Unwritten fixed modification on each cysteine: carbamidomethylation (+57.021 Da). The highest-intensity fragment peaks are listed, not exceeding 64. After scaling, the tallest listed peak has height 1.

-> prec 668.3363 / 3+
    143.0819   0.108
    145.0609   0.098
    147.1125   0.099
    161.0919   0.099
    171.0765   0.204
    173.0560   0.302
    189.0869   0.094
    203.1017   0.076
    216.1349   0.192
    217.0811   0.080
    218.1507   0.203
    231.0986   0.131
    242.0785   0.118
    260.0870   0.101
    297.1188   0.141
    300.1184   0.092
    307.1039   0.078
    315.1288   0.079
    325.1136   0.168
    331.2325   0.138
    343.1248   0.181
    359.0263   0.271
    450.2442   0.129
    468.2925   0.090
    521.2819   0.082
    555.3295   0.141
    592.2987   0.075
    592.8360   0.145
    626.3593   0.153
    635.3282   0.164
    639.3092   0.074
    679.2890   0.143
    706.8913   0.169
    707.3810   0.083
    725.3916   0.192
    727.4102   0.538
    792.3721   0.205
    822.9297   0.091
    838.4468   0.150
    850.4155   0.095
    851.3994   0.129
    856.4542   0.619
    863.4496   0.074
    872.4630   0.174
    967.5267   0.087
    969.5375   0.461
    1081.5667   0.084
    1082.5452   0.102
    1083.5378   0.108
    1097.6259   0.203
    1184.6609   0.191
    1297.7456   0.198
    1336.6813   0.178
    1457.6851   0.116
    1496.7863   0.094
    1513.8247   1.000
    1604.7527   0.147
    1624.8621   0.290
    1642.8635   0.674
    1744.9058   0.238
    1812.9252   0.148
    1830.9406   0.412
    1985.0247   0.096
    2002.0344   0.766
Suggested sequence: GDSTETDLSKIETASHIAK [99%]
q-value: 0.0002
Organism: Verticillium dahliae
Observed mass: 2001.987 Da
Residues the ladder does not order: G1-D2
Interpreted peaks: 145.0609 (a2), 147.1125 (y1), 161.0919 (int(ST-28)), 171.0765 (int(ST-18)), 173.0560 (b2), 189.0869 (int(ST)), 203.1017 (int(TE-28)), 216.1349 (int(SK)), 217.0811 (int(TD)), 218.1507 (y2), 231.0986 (int(TE)), 242.0785 (b3-18), 260.0870 (b3), 331.2325 (y3), 343.1248 (b4-18), 468.2925 (y4), 555.3295 (y5), 592.8360 (y11(2+)), 626.3593 (y6), 706.8913 (y13(2+)), 727.4102 (y7), 838.4468 (y8-18), 856.4542 (y8), 863.4496 (y16-18(2+)), 872.4630 (y16(2+)), 969.5375 (y9), 1097.6259 (y10), 1184.6609 (y11), 1297.7456 (y12), 1496.7863 (y14-17), 1513.8247 (y14), 1624.8621 (y15-18), 1642.8635 (y15), 1812.9252 (y17-18), 1830.9406 (y17)

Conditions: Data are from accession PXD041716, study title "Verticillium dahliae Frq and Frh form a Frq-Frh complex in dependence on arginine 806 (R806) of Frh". The sample originates from Verticillium dahliae JR2. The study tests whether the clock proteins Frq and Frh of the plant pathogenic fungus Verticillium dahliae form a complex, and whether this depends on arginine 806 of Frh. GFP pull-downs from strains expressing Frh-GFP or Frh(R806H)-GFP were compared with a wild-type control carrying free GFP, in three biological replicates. The sample: strain: JR2; material: mycelium; medium: simulated xylem medium; time: 2 days; extract: GFP pull-down eluate. Cleaved with trypsin. Mass spectrometer used: Q Exactive HF. Fragment peaks have been charge-reduced to 1+ wherever their charge could be determined.